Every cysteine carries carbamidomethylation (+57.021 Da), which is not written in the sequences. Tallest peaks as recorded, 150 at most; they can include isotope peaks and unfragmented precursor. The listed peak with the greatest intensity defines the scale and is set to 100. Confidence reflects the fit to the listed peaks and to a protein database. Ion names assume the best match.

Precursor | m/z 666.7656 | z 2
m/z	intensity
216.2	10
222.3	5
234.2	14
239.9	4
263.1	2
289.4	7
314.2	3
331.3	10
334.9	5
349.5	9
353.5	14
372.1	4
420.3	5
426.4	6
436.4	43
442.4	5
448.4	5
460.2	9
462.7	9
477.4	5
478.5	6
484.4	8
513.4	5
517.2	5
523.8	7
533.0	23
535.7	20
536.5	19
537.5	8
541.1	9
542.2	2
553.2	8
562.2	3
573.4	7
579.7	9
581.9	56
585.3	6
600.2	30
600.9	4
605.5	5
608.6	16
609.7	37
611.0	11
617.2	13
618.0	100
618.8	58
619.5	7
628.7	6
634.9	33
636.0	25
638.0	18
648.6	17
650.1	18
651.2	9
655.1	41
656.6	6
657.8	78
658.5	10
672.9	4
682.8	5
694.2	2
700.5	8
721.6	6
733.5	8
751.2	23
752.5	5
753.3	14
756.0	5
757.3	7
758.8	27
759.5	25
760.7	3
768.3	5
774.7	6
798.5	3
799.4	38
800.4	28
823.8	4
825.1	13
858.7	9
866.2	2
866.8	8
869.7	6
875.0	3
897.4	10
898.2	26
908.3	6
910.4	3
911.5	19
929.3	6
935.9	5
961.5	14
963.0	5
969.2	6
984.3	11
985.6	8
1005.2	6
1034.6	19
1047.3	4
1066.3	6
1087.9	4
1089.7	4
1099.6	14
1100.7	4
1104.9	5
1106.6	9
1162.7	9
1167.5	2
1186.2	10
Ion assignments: 234.2: y2+, 436.4: y4+, 751.2: y7+, 1162.7: y10+, 581.9: y10++, 897.4: b8+, 984.3: b9+, 1099.6: b10+, 216.2: y2-H2O+, 331.3: y3-H2O+, 533.0: y10-H3PO4++, 799.4: b8-H3PO4+, 618.0: precursor-H3PO4++, 657.8: precursor-H2O++, 1100.7: b10+ isotope
Peptide matches:
1. AVES[+79.9663]DSEVSDSK	moderate
2. AVESDS[+79.9663]EVSDSK	very weak

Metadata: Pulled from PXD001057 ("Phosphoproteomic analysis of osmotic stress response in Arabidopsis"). Species sampled: Arabidopsis thaliana. Sample details: strain: Columbia-0; genotype: wild type; time: 10 d growth, 5 min treatment; medium: modified Murashige and Skoog liquid medium with 1% sucrose; extract: soluble fraction, phosphopeptides enriched by TiO2; fraction: SCX fraction 5. Spectra were acquired on LTQ Orbitrap. The fragment scans are low resolution (about ±0.5 m/z).